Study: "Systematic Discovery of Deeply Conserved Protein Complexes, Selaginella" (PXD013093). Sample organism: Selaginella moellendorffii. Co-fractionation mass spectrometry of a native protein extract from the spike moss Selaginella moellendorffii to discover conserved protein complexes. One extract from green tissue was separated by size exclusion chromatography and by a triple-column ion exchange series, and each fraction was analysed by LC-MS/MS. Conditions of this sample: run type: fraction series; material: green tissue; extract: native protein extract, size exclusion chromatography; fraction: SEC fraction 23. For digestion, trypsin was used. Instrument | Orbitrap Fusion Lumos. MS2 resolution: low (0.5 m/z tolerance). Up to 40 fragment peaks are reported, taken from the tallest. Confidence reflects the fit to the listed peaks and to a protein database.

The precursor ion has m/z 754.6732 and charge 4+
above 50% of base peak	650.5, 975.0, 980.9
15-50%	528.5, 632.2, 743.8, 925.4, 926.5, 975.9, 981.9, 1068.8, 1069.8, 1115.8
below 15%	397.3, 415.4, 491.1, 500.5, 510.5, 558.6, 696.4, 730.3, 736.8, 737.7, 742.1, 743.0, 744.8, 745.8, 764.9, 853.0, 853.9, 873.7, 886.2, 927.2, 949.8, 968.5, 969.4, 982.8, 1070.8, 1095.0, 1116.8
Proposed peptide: IGDITKPETLPPAFDGVHSLVILTSAVPK
Probability correct: 90%
Alternative assignments: none
Mods: none
Precursor error: -1.8 ppm
Cleavages seen: 5 of 28
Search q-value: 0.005
Protein: NAD(P)-binding domain-containing protein (SELMODRAFT_272296, D8TBB2)
Protein's organism: Selaginella moellendorffii
Neutral mass: 3014.664 Da
Residues the ladder does not order: G2-T5, K6-L10, A13-K29
Marked peaks:
| m/z | ion |
|---|---|
| 926.5 | y18++ |
| 975.0 | y19++ |
| 968.5 | y28+++ |
| 500.5 | b5 |
| 1068.8 | b10 |
| 632.2 | b12++ |
| 397.3 | y4-NH3 |
| 1069.8 | b10 13C |